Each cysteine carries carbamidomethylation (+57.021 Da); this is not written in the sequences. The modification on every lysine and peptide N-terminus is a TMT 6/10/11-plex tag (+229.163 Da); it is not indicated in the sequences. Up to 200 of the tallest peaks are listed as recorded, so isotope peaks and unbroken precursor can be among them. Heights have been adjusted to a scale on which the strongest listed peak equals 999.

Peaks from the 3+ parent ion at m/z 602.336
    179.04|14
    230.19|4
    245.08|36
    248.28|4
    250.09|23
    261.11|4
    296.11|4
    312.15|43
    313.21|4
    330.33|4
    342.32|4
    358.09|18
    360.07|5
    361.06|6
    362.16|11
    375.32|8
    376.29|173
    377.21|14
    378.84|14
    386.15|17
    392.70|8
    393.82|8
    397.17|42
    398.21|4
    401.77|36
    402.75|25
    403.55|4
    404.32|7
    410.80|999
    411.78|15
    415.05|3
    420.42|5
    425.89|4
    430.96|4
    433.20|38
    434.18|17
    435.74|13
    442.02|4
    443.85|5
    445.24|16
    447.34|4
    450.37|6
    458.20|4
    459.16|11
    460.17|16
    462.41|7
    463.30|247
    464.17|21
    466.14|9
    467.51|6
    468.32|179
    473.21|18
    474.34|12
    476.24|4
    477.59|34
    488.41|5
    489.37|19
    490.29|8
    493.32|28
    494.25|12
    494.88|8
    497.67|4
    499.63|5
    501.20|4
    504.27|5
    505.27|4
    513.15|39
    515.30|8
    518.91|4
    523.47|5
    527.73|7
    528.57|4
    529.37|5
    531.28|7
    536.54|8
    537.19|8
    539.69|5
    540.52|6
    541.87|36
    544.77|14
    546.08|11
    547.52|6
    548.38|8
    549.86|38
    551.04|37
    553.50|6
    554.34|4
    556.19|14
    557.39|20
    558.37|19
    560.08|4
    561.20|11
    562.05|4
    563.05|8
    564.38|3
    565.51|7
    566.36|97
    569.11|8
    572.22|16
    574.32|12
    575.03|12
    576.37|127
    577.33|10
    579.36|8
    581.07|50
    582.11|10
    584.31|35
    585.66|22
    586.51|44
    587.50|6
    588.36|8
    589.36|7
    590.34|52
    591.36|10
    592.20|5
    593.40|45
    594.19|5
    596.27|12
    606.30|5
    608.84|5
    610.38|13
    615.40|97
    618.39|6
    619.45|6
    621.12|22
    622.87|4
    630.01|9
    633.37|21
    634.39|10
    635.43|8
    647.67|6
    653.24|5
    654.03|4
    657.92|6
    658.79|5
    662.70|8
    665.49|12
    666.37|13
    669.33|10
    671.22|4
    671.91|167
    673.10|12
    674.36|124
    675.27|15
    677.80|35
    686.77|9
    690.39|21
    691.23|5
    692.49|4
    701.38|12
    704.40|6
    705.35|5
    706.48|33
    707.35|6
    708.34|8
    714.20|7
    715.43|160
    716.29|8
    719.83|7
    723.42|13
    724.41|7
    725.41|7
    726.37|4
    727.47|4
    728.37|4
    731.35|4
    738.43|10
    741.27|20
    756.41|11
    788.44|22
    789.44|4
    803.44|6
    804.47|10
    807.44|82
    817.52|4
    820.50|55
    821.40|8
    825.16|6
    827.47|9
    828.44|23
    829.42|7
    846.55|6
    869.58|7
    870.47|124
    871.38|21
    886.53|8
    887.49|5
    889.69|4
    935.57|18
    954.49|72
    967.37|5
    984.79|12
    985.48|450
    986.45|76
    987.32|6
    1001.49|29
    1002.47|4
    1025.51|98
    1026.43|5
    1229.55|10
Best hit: MAELPVDPM(+15.99)LSK - firm
Modified residues: oxidation on M9 | Chemical formula: C74[13C]8H139N15[15N]2O23S2 | Theoretical neutral mass: 1803.9880 Da | Matched intensity: 59% | Backbone bonds with an ion: 7 of 11 | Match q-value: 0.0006 | Source protein: Pre-mRNA-splicing factor ATP-dependent RNA helicase DHX16 (DHX16, O60231) | Protein positions: 815-826 | Observed mass: 1803.986 Da | Order not fixed by the main ion series: M1-L4, P5-V6
Identified fragments:
* 376.29 = y1+
* 463.30 = y2+
* 576.37 = y3+
* 820.50 = y5+
* 410.80 = y5++
* 468.32 = y6++
* 566.36 = y8++
* 674.36 = b4+
* 870.47 = b6+
* 985.48 = b7+
* 493.32 = b7++
* 541.87 = b8++
* 615.40 = b9++
* 671.91 = b10++
* 715.43 = b11++
* 557.39 = y8-H2O++
* 377.21 = y1+ iso1
* 464.17 = y2+ iso1
* 577.33 = y3+ iso1
* 675.27 = b4+ iso1
* 821.40 = y5+ iso1
* 871.38 = b6+ iso1
* 986.45 = b7+ iso1

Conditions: Species: Homo sapiens. Experimental condition: run type: fraction series; strain: Jurkat; material: cells; health: T-cell acute lymphoblastic leukemia cell line; time: 4 hours; tmt channels: vehicle (DMSO) x3, ALV1 1 µM, ALV2 1 µM; fraction: 5. Enzyme: trypsin. The measurements used Orbitrap Fusion Lumos as the mass spectrometer and CID for fragmentation. Low-resolution MS/MS; allow 0.5 m/z on fragment masses.